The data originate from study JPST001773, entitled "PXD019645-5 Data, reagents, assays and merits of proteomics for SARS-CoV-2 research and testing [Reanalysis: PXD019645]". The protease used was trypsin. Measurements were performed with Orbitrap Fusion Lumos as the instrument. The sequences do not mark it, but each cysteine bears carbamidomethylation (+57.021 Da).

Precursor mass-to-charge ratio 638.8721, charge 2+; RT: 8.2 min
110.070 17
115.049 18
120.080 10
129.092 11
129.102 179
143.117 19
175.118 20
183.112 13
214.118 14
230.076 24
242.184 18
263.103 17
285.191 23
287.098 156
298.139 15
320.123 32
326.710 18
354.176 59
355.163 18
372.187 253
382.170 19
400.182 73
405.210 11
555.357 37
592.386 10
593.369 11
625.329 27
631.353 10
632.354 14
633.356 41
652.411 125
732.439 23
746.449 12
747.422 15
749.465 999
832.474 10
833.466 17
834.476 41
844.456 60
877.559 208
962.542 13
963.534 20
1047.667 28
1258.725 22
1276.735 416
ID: GGDGIKPPPIIGR (prob. 99%)
Mods: none
Chemical formula: C57H97N17O16
Calculated mass: 1275.7299 Da
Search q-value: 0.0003
Explained peaks:
175.118  y1
555.357  y5
652.411  y6
326.710  y6++
749.465  y7
877.559  y8
1047.667  y10
115.049  b2
230.076  b3
287.098  b4
400.182  b5
625.329  b7
732.439  y7-NH3
382.170  b5-H2O
372.187  a5
1276.735  precursor
242.184  internal-IK